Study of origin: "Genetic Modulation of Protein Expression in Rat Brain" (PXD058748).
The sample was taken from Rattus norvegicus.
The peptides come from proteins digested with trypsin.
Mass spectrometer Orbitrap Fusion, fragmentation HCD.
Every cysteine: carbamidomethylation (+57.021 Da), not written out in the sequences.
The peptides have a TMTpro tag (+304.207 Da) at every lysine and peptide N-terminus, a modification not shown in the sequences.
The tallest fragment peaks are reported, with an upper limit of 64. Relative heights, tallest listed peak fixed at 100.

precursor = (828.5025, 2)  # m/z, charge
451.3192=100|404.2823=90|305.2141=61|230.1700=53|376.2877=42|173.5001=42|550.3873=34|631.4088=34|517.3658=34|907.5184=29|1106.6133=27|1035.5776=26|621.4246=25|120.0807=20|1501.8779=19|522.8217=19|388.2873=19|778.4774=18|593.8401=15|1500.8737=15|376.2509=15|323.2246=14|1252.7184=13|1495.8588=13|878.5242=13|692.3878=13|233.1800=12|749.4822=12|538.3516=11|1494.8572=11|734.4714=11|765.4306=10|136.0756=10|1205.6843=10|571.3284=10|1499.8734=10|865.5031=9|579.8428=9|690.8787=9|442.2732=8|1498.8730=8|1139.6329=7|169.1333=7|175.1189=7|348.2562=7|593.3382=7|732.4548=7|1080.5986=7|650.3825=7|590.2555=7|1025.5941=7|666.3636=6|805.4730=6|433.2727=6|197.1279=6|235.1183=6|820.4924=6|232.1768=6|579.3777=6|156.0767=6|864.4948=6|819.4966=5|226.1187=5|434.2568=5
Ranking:
1) VLNFEQAVK | 99%
Chemical formula: C64[13C]14H128N14[15N]4O20 | Calculated mass: 1654.9903 Da | Mass error: +0.1 ppm | Explained intensity: 56% | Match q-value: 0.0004
Labelled peaks: y1 = 451.32 | b1 = 404.28 | tag ion = 305.21 | a1 = 376.29 | y2 = 550.39 | b3 = 631.41 | b2 = 517.37 | b5 = 907.52 | b7 = 1106.61 | b6 = 1035.58 | y3 = 621.42 | Imm-F = 120.08 | b4 = 778.48 | y8 = 1252.72 | y5 = 878.52 | y4 = 749.48 | b8 = 1205.68 | y7 = 1139.63 | y4-NH3 = 732.45 | y6 = 1025.59 | prec-H2O++ = 819.50